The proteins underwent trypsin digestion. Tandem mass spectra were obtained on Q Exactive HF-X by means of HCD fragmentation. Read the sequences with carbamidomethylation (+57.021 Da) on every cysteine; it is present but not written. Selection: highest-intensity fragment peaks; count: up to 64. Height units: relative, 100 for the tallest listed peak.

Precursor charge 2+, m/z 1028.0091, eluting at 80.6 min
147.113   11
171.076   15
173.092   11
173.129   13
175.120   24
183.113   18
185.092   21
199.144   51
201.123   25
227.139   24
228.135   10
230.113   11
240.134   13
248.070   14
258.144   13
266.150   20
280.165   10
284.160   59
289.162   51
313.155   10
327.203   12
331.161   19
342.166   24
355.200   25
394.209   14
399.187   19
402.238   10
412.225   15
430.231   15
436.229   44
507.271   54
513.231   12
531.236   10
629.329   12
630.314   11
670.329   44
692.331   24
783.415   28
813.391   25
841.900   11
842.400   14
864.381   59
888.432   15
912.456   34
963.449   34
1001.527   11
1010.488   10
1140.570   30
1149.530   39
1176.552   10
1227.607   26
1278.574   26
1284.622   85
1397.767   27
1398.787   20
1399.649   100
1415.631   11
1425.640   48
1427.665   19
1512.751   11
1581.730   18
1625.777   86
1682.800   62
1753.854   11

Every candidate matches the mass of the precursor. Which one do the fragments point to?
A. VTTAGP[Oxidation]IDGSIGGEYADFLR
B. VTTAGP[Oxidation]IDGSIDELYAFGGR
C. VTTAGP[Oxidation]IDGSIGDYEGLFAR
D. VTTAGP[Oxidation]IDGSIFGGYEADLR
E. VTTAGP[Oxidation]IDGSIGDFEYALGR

VTTAGP[Oxidation]IDGSIDELYAFGGR, choice B. b and y ions matched: 13 for A, 19 for B, 13 for C, 14 for D and 13 for E.

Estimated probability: 0.90
Ions assigned:
| m/z | ion |
|---|---|
| 171.076 | int. GP[Oxidation] |
| 173.092 | int. TA |
| 173.129 | a2 |
| 175.120 | y1 |
| 183.113 | b2-H2O |
| 199.144 | int. P[Oxidation]I-CO |
| 201.123 | b2 |
| 227.139 | int. P[Oxidation]I |
| 230.113 | int. TAG |
| 240.134 | int. GSI-H2O |
| 258.144 | int. GSI |
| 284.160 | b3-H2O |
| 289.162 | y3 |
| 331.161 | int. TTAG |
| 342.166 | int. P[Oxidation]ID |
| 355.200 | b4-H2O |
| 399.187 | int. GP[Oxidation]ID |
| 402.238 | a5 |
| 430.231 | b5 |
| 436.229 | y4 |
| 507.271 | y5 |
| 670.329 | y6 |
| 783.415 | y7 |
| 813.391 | y15²⁺ |
| 841.900 | y16²⁺ |
| 842.400 | y16²⁺ iso1 |
| 912.456 | y8 |
| 1140.570 | y10 |
| 1227.607 | y11 |
| 1284.622 | y12 |
| 1399.649 | y13 |
| 1512.751 | y14 |
| 1625.777 | y15 |
| 1682.800 | y16 |
| 1753.854 | y17 |